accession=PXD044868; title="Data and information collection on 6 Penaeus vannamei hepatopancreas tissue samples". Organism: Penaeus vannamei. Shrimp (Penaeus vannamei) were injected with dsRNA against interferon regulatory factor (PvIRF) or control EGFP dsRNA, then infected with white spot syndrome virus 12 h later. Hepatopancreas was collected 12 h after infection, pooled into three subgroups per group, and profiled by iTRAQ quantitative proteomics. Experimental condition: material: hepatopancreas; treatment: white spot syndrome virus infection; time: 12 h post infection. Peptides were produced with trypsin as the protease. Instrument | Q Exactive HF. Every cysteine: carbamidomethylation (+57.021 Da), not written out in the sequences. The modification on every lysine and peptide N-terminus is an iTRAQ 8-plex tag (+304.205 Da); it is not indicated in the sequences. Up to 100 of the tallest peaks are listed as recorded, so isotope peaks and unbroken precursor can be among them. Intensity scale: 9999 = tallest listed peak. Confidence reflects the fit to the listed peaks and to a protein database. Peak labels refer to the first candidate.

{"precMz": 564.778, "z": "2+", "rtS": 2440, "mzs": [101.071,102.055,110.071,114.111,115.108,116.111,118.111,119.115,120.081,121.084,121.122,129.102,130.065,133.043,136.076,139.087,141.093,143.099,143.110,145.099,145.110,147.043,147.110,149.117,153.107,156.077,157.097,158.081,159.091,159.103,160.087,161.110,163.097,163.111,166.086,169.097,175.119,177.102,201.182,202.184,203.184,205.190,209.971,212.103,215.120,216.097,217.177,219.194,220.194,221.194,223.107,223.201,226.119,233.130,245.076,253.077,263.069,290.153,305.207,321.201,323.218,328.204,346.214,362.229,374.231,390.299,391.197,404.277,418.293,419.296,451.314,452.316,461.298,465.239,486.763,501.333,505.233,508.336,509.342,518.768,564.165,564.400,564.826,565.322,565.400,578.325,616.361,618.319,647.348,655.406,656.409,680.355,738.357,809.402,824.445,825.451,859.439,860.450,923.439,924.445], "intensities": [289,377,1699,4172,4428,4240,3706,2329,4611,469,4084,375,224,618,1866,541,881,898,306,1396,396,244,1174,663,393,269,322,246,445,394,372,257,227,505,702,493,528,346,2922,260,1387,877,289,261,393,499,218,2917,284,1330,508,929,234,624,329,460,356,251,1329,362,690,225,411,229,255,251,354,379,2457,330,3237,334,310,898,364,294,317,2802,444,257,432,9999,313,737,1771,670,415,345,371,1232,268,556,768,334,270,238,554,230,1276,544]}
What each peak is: no ion series assigned
Candidate: no confident match